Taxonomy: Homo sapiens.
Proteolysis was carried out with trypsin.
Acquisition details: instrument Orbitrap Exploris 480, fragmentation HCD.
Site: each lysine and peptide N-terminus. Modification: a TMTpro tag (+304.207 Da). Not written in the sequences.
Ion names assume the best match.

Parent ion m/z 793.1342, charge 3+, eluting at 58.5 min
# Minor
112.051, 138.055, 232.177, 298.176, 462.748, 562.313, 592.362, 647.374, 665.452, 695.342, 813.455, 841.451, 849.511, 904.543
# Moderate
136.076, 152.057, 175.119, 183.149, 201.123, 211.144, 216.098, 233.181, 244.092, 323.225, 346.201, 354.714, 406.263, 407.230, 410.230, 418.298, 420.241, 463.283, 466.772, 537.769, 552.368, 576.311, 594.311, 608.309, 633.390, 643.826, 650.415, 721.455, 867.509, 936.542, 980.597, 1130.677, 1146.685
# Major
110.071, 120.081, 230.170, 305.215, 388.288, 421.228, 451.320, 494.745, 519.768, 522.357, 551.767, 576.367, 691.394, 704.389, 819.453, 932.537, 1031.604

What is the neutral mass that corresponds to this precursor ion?
A neutral mass of 2376.381 Da follows from (m/z − 1.00728) × 3.

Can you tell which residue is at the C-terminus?
That is lysine (K).

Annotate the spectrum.
451.32 is y1, 522.36 is y2, 650.42 is y3, 721.46 is y4, 849.51 is y5, 936.54 is y6, 1146.69 is y8, 406.26 is b1, 463.28 is b2, 576.37 is b3, 691.39 is b4, 819.45 is b5, 932.54 is b6, 1031.60 is b7, 1130.68 is b8, 633.39 is y3-NH3, 904.54 is a6, 298.18 is internal-VTP, 305.22 is cleaved tag

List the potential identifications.
1) TGIDQLVVTPISQAQAK (confidence 99%)

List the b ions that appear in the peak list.
b1, b2, b3, b4, b5, b6, b7 and b8.

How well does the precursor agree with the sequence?
That is an error of -2.8 ppm, since the calculated m/z is 793.1364.

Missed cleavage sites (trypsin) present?
No.

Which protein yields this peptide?
ATP-dependent RNA helicase DHX8 (DHX8, Q14562), residues 869 to 885.